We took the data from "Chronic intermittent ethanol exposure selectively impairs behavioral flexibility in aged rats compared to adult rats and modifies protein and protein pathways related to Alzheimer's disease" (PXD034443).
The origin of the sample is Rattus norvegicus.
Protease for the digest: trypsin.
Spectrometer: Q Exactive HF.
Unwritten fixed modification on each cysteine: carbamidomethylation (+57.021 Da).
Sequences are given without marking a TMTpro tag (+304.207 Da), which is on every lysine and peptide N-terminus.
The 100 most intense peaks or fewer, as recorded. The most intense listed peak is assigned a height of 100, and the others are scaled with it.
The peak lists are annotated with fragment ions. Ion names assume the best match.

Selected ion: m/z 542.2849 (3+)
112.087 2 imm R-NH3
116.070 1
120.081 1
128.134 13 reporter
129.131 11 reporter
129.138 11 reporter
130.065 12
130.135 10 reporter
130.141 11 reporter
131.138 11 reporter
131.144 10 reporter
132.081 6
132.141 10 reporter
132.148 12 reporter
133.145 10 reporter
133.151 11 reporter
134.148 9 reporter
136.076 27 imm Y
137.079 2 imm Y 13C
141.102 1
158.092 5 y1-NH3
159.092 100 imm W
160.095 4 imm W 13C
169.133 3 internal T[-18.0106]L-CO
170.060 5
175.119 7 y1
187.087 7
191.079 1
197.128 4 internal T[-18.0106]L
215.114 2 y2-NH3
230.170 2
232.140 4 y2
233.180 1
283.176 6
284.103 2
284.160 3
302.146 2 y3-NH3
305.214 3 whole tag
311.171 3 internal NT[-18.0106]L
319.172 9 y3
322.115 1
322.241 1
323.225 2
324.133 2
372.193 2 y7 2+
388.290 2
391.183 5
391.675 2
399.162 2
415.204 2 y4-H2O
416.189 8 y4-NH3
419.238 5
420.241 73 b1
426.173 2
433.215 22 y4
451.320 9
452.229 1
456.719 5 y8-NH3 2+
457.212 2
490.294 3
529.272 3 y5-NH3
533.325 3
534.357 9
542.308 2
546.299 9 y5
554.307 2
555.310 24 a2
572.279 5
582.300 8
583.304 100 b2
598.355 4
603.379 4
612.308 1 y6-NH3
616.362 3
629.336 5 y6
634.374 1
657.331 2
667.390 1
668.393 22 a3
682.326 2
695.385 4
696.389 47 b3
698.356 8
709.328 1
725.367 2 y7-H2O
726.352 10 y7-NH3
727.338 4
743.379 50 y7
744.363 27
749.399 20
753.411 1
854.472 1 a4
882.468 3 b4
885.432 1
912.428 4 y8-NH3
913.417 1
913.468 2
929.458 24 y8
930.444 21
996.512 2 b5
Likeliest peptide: DYIWNT[-18.0106]LNSGR (confidence 90%)
PTMs: dehydration on T6
Molecular formula: C67[13C]7H110N18[15N]2O21
Precursor mass error: -0.1 ppm
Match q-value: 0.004
Neutral mass: 1623.833 Da